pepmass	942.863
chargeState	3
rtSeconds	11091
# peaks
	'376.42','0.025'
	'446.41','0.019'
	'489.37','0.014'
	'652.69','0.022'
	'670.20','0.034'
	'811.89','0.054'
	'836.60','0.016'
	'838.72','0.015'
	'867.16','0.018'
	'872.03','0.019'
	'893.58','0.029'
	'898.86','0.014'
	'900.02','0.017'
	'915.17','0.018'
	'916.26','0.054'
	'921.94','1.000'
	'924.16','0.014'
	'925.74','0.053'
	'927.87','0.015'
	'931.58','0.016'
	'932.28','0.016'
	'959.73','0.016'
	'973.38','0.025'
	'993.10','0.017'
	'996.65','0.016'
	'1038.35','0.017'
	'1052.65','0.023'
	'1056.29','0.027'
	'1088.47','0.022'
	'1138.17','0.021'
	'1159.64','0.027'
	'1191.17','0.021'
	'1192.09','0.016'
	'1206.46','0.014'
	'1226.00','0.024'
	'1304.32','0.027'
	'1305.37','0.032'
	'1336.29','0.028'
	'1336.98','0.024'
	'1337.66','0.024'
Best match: [+229.1629]-TDLEM[+15.9949]QIEGLK[+229.1629]EELAYLK[+229.1629] (confidence 0.90)
Modified residues: a TMT 6/10/11-plex tag on the N-terminus, oxidation on M5, a TMT 6/10/11-plex tag on K11 and a TMT 6/10/11-plex tag on K18 | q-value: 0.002 | Measured neutral mass: 2825.567 Da | Order taken from the database: T1-D2, L3-E8, G9-L14, Y16-L17
Fragment annotation: 811.89: y10²⁺, 376.42: y1, 1052.65: b14²⁺, 652.69: y3, 1088.47: b15²⁺, 1191.17: y16²⁺

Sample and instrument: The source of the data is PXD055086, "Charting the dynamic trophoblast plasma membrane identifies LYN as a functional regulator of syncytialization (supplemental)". organism=Homo sapiens. Sample conditions: extract: streptavidin enrichment of proximity-biotinylated plasma membrane proteins. The enzyme used for digestion was trypsin. The measurements used Orbitrap Fusion Lumos as the mass spectrometer and CID for fragmentation. Expect fragment mass errors of up to 0.5 m/z.